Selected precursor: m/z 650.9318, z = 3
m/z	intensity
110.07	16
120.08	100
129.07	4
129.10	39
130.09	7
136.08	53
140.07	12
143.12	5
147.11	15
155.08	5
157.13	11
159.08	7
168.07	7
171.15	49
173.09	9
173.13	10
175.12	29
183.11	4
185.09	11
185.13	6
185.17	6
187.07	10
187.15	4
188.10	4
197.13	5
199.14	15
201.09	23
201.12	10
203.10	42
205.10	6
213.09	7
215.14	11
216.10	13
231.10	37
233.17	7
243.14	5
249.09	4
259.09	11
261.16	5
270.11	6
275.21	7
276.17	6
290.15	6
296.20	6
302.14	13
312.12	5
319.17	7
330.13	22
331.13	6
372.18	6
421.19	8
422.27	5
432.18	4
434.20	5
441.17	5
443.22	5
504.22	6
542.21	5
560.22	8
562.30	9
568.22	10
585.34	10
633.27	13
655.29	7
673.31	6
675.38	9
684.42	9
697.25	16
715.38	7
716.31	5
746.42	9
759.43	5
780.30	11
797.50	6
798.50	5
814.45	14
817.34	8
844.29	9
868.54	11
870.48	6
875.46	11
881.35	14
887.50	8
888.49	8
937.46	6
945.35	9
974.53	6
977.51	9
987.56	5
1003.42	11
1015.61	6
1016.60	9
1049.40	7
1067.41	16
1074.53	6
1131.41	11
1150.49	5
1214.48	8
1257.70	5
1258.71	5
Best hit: TEAEELFGETM[+15.9949]EM[+15.9949]MDR
ID confidence: strong
Could also be: TEAEELFGETM[+15.9949]EMM[+15.9949]DR, very weak
The doubt is over which residue is modified.
Formula: C78H123N19O33S3
Monoisotopic mass: 1949.7693 Da
Precursor error: +2.2 ppm
Backbone bonds with an ion: 12 of 15
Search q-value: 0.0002
Protein: Laminin subunit beta-3 (LAMB3, Q13751)
Residues: 1110-1125
Species: Homo sapiens
Observed mass: 1949.774 Da
Residues the ladder does not order: T1-E2, G8-E9
Peak identities, taking the likeliest candidate: y1 = 175.12; y2 = 290.15; y3 = 421.19; y4 = 568.22; y5 = 697.25; y6 = 844.29; y7 = 945.35; y9 = 1131.41; b2 = 231.10; b3 = 302.14; b5 = 560.22; b6 = 673.31; y4-CH4SO = 504.22; y5-CH4SO = 633.27; y6-CH4SO = 780.30; y7-CH4SO = 881.35; y9-CH4SO = 1067.41; y10-CH4SO = 1214.48; b2-H2O = 213.09; b5-H2O = 542.21; b6-H2O = 655.29; a2 = 203.10; internal EAE-H2O = 312.12; internal EAE = 330.13; internal EEL = 372.18; internal AEEL = 443.22; F immonium = 120.08

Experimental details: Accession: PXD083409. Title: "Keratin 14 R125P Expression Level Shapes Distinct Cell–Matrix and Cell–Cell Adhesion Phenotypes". Taxon: Homo sapiens. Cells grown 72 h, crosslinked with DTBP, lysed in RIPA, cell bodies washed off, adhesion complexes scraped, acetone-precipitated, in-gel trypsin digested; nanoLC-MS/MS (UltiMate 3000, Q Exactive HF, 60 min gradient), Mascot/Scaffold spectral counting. Conditions of this sample: material: integrin adhesion complexes from keratinocytes; time: 72 h culture; extract: DTBP-crosslinked integrin adhesion complex isolation, in-gel trypsin digestion. Digestion protease: trypsin. Measurements were performed with Q Exactive HF as the instrument.